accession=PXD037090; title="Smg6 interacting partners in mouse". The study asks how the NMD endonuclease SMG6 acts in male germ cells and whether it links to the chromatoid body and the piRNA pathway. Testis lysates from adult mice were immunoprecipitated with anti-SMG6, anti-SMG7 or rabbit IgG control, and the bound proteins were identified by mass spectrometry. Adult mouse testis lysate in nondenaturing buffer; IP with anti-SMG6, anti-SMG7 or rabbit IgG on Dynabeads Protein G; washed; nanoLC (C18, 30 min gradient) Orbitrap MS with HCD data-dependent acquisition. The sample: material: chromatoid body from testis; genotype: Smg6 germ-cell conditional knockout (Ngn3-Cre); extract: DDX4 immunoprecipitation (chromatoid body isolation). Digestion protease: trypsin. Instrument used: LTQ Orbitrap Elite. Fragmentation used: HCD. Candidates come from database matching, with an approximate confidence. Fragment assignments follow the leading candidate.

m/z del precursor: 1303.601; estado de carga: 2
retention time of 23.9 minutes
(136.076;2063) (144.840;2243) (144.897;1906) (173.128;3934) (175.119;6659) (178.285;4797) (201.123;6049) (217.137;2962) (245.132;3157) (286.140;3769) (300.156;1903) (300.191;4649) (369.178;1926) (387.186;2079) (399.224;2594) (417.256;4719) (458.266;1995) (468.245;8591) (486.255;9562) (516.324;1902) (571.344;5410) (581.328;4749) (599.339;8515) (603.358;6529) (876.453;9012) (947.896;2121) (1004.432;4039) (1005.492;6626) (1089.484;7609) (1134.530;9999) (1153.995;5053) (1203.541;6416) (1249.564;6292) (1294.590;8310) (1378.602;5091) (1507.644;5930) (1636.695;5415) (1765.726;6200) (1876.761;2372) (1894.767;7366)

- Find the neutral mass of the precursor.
  2605.187 Da, which is the difference m/z − 1.00728 multiplied by 2.

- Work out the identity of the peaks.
  175.119 (y1 +R), 417.256 (y3 +NK), 516.324 (y4 +V), 603.358 (y5 +S), 876.453 (y8 +GSE), 1005.492 (y9 +E), 1134.530 (y10 +E), 1249.564 (y11 +D), 1378.602 (y12 +E), 1507.644 (y13 +E), 1636.695 (y14 +E), 1765.726 (y15 +E), 1894.767 (y16 +E), 947.896 (y16(2+)), 1004.432 (y17(2+) +I), 1089.484 (y19(2+) +GI), 1203.541 (y21(2+) +VE), 201.123 (b2 +SI), 300.191 (b3 +V), 486.255 (b5 +EG), 599.339 (b6 +I), 1876.761 (y16-H2O), 468.245 (b5-H2O), 581.328 (b6-H2O), 173.128 (a2), 571.344 (a6), 1294.590 (p-H2O(2+)), 286.140 (internal VEG), 300.156 (internal EGI), 399.224 (internal IVEG)

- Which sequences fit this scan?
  {"SIVEGIIEEEEEDEEGSESVNKR": "99%"}